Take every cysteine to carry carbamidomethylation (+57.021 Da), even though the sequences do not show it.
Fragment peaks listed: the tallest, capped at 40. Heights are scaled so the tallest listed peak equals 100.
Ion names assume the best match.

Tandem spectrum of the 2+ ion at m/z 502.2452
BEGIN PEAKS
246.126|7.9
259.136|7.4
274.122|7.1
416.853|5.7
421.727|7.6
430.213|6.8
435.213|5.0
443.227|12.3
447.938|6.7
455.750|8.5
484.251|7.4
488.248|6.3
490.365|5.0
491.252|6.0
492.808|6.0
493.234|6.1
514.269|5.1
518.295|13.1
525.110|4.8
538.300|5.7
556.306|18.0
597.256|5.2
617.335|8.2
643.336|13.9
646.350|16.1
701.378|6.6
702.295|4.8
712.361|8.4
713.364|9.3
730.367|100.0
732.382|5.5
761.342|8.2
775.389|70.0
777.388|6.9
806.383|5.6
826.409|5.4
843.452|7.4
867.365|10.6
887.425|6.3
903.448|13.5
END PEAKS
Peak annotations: 556.31 y5, 643.34 y6 +S, 730.37 y7 +S, 843.45 y8 +I, 274.12 b2 +CI, 538.30 y5-H2O, 712.36 y7-H2O, 246.13 a2, 493.23 p-H2O 2+
Suggested sequence: CISSPNTPK
P(correct): 0.99
Not ruled out: none
Chemical formula: C41H70N12O15S
Bond coverage: 4 of 8
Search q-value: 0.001
Species: Homo sapiens
Measured neutral mass: 1002.476 Da

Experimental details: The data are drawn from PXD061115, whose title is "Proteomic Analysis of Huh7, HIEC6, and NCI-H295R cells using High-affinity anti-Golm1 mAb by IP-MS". Species of origin: Homo sapiens. Conditions of this sample: strain: HIEC-6; treatment: control IgG pull-down; extract: immunoprecipitation. Proteolytic enzyme: trypsin. MS used: Bruker Daltonics timsTOF series.